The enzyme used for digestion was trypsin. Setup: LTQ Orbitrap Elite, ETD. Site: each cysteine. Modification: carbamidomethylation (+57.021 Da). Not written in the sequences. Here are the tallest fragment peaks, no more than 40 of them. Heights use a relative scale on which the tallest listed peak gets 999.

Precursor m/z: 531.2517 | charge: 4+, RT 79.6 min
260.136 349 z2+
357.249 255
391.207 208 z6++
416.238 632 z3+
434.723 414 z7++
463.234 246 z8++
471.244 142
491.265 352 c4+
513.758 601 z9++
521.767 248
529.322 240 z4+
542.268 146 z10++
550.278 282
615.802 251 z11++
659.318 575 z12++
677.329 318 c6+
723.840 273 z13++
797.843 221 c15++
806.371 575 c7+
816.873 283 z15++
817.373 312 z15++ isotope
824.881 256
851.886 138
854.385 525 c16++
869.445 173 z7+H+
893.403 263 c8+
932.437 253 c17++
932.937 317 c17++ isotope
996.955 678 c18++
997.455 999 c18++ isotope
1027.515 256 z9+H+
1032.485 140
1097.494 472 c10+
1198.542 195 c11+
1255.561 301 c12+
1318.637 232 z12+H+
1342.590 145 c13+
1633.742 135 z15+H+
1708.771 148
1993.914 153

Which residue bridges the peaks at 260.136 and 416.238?
Observed difference: 156.102. Matching residue: arginine (R). Residue mass: 156.101.

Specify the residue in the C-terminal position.
Lysine, K.

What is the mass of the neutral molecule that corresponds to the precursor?
Evaluating 4 × (m/z − 1.00728) gives 2120.978 Da.

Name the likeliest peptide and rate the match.
LSLCGEESFGTGSDHIREK
Match confidence: 99%